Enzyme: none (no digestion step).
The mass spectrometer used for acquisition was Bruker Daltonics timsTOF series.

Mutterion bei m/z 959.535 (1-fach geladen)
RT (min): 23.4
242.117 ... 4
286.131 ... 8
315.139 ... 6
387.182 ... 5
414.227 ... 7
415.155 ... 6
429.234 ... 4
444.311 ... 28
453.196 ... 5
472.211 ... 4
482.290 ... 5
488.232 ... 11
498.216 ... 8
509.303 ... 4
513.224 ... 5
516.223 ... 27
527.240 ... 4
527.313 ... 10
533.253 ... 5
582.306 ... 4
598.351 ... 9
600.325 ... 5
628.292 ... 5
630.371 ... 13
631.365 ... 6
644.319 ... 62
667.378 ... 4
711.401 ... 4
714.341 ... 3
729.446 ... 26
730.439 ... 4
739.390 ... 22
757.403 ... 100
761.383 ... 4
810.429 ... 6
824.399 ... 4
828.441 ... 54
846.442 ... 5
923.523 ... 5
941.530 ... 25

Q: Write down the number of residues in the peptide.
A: 9 amino acid residues.

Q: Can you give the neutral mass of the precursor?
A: In daltons, 958.528, from (m/z − 1.00728) × 1.

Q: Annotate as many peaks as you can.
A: 387.182 b4, 414.227 internal-VGEK, 444.311 y4, 488.232 a5, 498.216 b5-H2O, 516.223 b5, 630.371 y6, 631.365 y6 M+1, 644.319 b6, 729.446 y7, 730.439 y7 M+1, 739.390 b7-H2O, 757.403 b7, 810.429 b8-H2O, 828.441 b8, 941.530 p-H2O

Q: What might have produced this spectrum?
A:
1. TEVGEKIAL - 98%

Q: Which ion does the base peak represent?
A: The signal at m/z 757.403 is annotated b7: the first 7 residues (TEVGEKI), charge 1+.

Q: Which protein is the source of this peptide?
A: Eukaryotic translation initiation factor 2 subunit 3B (EIF2S3B, Q2VIR3), residues 435 to 443 (other genes whose proteins hold it: 1).

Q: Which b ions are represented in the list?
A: b4, b5, b6, b7 and b8.

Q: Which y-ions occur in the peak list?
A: y4, y6 and y7.